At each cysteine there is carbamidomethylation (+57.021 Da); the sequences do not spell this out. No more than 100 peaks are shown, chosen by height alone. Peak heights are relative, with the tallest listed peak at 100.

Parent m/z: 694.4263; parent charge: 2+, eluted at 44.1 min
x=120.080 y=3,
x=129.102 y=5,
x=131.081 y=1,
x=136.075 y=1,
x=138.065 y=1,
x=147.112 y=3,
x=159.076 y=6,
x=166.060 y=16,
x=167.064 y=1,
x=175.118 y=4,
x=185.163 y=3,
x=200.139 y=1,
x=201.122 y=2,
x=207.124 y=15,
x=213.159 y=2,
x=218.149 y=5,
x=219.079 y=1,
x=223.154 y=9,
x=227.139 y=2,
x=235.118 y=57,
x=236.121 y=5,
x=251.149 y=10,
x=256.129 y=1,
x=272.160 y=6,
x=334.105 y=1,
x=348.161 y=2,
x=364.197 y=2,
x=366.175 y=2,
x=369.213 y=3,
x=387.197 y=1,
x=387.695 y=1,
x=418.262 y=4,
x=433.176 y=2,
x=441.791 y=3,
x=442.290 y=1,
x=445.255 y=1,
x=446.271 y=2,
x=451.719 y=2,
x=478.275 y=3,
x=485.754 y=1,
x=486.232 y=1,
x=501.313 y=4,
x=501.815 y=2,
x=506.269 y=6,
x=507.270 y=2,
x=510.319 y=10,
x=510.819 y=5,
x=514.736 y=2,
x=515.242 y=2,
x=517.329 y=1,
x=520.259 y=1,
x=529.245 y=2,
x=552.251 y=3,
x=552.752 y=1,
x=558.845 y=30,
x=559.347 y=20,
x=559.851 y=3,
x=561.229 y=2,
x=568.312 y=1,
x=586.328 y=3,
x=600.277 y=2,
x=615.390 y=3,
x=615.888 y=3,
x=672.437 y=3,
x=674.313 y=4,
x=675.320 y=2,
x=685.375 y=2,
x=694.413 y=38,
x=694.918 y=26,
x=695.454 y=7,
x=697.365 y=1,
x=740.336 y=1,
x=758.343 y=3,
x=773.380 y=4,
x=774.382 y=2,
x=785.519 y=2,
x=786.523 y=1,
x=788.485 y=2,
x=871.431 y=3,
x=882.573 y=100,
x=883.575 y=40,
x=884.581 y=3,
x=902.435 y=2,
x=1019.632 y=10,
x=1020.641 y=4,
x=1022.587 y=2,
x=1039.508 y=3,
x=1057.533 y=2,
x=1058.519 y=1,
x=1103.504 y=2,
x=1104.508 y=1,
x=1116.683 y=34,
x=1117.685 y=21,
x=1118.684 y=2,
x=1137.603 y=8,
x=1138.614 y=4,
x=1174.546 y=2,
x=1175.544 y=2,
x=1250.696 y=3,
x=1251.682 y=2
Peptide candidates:
#1 SAIPHPLILGTIR - 0.99
Modifications: none | Chemical formula: C64H110N18O16 | Calculated monoisotopic mass: 1386.8347 Da | Matched intensity: 63% | Bond coverage: 8 of 12 | Source protein: COP9 signalosome complex subunit 2 (csn-2, O01422) | Position in protein: 226-238 | Organism: Caenorhabditis elegans
Ions assigned:
* 131.081 = a2
* 159.076 = b2
* 175.118 = y1
* 207.124 = internal-PH-CO
* 235.118 = internal-PH
* 236.121 = internal-PH isotope
* 272.160 = b3
* 369.213 = b4
* 441.791 = y8++
* 442.290 = y8++ isotope
* 445.255 = internal-IPHP
* 446.271 = y4
* 478.275 = a5
* 501.313 = y9-H2O++
* 501.815 = y9-H2O++ isotope
* 506.269 = b5
* 507.270 = b5 isotope
* 510.319 = y9++
* 510.819 = y9++ isotope
* 558.845 = y10++
* 559.347 = y10++ isotope
* 559.851 = y10++ 2nd isotope
* 615.390 = y11++
* 615.888 = y11++ isotope
* 672.437 = y6
* 785.519 = y7
* 786.523 = y7 isotope
* 882.573 = y8
* 883.575 = y8 isotope
* 884.581 = y8 2nd isotope
* 1019.632 = y9
* 1020.641 = y9 isotope
* 1116.683 = y10
* 1117.685 = y10 isotope
* 1118.684 = y10 2nd isotope

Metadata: Source organism: Caenorhabditis elegans. Recorded for this sample: material: embryos; treatment: heat stress (26 °C); extract: GFP-Trap immunoprecipitation. Enzyme: trypsin. These are HCD spectra acquired on Orbitrap Exploris 480.